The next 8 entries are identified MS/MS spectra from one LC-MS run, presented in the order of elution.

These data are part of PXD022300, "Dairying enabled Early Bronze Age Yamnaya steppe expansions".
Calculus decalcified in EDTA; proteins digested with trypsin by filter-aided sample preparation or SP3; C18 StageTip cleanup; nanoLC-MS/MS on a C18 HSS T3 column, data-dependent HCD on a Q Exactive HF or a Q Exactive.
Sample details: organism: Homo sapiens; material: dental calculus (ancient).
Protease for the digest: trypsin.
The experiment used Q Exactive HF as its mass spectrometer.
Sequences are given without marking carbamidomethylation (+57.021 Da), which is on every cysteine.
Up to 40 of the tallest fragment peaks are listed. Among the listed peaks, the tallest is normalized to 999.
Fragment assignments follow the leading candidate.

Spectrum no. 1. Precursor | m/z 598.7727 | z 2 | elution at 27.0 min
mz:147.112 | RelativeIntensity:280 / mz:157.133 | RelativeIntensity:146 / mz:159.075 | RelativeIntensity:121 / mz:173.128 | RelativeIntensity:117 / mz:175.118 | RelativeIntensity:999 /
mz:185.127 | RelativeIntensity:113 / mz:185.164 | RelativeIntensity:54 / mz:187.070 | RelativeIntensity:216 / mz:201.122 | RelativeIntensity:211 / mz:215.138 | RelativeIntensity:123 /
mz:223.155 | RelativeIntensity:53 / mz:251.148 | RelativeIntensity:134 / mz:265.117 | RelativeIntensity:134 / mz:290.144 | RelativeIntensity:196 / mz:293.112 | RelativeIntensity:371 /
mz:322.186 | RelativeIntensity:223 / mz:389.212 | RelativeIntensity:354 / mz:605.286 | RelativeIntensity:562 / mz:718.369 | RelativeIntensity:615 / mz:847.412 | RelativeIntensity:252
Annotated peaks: 175.118: y1, 290.144: y2, 389.212: y3, 605.286: y5, 718.369: y6, 847.412: y7, 187.070: b2, 159.075: a2, 215.138: internal IT, 265.117: internal EY-CO, 293.112: internal EY
Top candidate: GEYEITDVN[Deamidated]R (0.99)
Precursor error: -4.0 ppm | Explained intensity: 75% | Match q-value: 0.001

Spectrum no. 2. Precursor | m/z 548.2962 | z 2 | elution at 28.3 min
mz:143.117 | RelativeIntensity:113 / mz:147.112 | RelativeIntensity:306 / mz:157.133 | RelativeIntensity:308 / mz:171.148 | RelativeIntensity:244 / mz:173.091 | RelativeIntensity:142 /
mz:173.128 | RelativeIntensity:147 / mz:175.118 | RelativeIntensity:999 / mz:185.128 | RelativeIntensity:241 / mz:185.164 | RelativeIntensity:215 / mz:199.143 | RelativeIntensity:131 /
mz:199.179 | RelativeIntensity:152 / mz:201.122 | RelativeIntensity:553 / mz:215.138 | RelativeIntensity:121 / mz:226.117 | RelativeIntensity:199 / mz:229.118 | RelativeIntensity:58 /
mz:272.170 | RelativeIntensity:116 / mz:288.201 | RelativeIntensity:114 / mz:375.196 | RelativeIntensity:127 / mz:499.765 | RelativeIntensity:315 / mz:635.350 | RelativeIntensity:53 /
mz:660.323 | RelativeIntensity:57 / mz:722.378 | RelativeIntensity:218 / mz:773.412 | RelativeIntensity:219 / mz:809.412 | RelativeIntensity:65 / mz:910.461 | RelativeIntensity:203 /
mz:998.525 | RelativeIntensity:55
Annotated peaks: 175.118: y1, 272.170: y2, 635.350: y5, 722.378: y6, 809.412: y7, 910.461: y8, 185.128: b2, 157.133: a2, 173.091: internal AT, 173.128: internal LS-CO, 201.122: internal LS
Top candidate: LATSSYLSPR as its M+1 isotope (0.99)
Explained intensity: 56% | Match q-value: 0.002

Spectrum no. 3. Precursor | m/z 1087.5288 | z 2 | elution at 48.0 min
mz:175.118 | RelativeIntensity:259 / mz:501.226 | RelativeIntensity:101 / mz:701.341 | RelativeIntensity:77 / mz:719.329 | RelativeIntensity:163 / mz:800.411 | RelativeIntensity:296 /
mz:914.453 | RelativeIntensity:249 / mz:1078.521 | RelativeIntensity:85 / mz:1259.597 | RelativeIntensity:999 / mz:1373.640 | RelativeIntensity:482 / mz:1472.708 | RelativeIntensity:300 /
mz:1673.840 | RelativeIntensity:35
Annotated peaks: 175.118: y1, 719.329: y7, 1259.597: y12, 1373.640: y13, 1472.708: y14, 501.226: b5, 701.341: b7, 800.411: b8, 914.453: b9, 1078.521: p-NH3^2+
Top candidate: GKAEDSIVNPGCIISGGEVDR as its M+1 isotope (0.90)
Explained intensity: 99% | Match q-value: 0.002

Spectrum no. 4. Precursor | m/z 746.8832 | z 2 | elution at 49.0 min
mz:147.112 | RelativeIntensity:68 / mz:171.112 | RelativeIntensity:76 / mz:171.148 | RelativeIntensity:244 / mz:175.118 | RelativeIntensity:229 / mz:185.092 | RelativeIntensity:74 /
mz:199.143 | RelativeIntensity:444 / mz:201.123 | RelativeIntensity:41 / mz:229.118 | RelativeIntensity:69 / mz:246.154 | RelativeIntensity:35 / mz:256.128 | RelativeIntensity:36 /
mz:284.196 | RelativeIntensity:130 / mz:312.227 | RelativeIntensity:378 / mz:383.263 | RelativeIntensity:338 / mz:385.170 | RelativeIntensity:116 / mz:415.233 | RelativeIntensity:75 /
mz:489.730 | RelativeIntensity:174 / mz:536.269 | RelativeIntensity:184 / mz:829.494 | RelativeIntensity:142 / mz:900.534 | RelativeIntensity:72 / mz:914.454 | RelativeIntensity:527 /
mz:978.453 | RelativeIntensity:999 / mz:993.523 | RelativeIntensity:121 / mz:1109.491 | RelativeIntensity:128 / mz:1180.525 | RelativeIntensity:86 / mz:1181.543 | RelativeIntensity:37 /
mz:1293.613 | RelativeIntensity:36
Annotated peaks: 175.118: y1, 978.453: y8, 489.730: y8^2+, 1109.491: y9, 1180.525: y10, 1293.613: y11, 199.143: b2, 312.227: b3, 383.263: b4, 914.454: y8-CH4SO, 171.148: a2, 201.123: internal SL, 284.196: internal VLA, 415.233: internal VLAM
Top candidate: VVLAMPETM[Oxidation]SLER as its M+1 isotope (0.90)
Explained intensity: 79% | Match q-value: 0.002

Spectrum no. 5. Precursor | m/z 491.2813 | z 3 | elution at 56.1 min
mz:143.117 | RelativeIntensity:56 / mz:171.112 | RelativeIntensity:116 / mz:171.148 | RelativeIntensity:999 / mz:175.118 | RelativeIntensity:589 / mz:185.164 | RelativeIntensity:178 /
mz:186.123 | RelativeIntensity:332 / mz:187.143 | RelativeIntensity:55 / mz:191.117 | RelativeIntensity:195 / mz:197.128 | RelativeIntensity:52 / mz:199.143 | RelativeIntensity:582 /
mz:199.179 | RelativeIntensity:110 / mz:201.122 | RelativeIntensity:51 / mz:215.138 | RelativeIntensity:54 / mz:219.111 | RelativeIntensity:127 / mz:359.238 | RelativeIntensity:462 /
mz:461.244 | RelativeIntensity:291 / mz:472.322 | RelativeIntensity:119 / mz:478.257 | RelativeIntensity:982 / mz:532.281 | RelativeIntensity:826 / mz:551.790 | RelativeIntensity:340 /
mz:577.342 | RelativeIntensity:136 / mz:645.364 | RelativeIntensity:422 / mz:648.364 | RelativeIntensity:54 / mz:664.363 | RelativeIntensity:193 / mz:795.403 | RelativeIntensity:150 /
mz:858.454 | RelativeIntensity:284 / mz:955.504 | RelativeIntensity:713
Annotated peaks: 175.118: y1, 359.238: y3, 577.342: y5, 858.454: y8, 955.504: y9, 478.257: y9^2+, 551.790: y10^2+, 199.143: b2, 171.148: a2, 143.117: internal VA-CO, 171.112: internal VA, 191.117: internal AF-CO, 219.111: internal AF
Top candidate: VVVAFPSGHAFAIR as its M+1 isotope (0.99)
Explained intensity: 66% | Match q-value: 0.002

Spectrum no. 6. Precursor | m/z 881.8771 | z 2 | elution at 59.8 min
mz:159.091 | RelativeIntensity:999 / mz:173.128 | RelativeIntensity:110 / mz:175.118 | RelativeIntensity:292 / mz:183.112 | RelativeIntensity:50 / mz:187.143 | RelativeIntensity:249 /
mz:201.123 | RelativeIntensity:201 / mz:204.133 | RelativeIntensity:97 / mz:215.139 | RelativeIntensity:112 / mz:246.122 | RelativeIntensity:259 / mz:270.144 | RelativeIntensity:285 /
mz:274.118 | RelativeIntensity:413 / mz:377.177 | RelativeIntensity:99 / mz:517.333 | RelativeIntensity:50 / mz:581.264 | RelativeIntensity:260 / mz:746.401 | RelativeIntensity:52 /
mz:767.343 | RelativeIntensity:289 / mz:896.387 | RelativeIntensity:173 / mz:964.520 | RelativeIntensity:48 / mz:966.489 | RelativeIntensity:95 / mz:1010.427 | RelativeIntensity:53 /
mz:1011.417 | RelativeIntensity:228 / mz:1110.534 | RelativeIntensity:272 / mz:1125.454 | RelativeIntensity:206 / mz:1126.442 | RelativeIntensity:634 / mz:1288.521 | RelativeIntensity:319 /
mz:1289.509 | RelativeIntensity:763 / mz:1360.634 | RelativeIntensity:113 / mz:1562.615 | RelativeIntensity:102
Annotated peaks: 175.118: y1, 377.177: y3, 581.264: y5, 767.343: y6, 896.387: y7, 1011.417: y8, 1126.442: y9, 1289.509: y10, 1562.615: y12, 201.123: b2, 183.112: b2-H2O, 270.144: b3-H2O, 173.128: a2, 246.122: internal SW-CO, 274.118: internal SW, 159.091: immonium W
Top candidate: VTSWYDN[Deamidated]EWGFSN[Deamidated]R (0.90); VTSWYDNEWGFSN[Deamidated]R as its M+1 isotope (0.05)
The extra dalton could be deamidation or an isotope peak.
Precursor error: +7.1 ppm | Explained intensity: 76% | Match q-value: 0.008

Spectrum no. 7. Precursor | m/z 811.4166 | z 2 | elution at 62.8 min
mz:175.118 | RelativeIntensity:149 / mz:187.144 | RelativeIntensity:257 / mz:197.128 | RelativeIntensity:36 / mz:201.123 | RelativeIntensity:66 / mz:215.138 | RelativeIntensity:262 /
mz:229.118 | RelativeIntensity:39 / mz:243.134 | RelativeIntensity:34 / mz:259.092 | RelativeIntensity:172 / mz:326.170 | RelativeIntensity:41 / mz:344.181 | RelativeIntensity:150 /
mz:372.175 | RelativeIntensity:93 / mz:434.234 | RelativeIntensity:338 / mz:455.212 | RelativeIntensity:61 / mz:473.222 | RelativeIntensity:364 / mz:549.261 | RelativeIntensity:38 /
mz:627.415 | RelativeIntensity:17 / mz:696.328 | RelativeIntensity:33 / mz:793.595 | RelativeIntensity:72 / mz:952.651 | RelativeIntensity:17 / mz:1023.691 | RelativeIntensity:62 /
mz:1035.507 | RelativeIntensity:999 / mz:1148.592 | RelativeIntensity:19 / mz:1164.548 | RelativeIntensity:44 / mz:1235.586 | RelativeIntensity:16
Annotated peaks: 175.118: y1, 434.234: y4, 549.261: y5, 696.328: y6, 1035.507: y9, 1148.592: y10, 215.138: b2, 344.181: b3, 473.222: b4, 197.128: b2-H2O, 326.170: b3-H2O, 455.212: b4-H2O, 187.144: a2, 243.134: internal LE, 259.092: internal EE, 372.175: internal LEE
Top candidate: TLEEIPELFDSATR as its M+1 isotope (0.99)
Explained intensity: 90% | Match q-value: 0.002

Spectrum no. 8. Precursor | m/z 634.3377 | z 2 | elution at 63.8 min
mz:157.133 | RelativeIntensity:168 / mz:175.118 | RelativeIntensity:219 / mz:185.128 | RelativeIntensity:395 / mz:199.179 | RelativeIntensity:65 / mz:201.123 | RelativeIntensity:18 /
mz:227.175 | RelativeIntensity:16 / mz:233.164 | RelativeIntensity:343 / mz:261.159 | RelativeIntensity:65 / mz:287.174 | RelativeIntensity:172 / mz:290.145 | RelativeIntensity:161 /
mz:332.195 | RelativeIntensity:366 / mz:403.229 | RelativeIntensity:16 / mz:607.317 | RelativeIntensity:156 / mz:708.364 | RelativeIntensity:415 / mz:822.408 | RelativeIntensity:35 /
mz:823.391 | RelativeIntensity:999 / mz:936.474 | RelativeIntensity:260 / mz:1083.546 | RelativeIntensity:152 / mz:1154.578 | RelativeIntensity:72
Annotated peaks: 175.118: y1, 290.145: y2, 403.229: y3, 607.317: y5, 708.364: y6, 823.391: y7, 936.474: y8, 1083.546: y9, 1154.578: y10, 185.128: b2, 332.195: b3, 157.133: a2, 233.164: internal FI-CO, 261.159: internal FI
Top candidate: LAFIN[Deamidated]TGFLDR (0.99)
Precursor error: +0.0 ppm | Explained intensity: 93% | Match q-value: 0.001